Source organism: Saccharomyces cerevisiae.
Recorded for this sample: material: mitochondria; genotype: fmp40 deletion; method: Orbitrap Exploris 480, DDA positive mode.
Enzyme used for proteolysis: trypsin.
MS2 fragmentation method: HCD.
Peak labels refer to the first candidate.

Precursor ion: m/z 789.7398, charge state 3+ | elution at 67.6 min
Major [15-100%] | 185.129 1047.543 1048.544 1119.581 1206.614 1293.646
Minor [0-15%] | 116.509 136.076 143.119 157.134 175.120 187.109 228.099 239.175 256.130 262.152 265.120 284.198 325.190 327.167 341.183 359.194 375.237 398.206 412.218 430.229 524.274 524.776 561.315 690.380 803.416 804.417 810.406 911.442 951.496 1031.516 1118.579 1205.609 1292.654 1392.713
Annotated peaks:
imm(Y)	136.076
a2	265.120
y7	810.406
y8	911.442
y20^2	1119.581
Call: EYLSDFHPAIIGLTGTYDQVK (toss-up, 60%)
Observed mass: 2366.198 Da
Looks chimeric with: LAVSSAPFNQWLSR, charge 2, m/z 788.42; its peaks: y1 175.120, b2 185.129, y2 262.152, b3 284.198, y3 375.237, y4 561.315, y6 803.416, y8 1047.543, y9 1118.579, y10 1205.609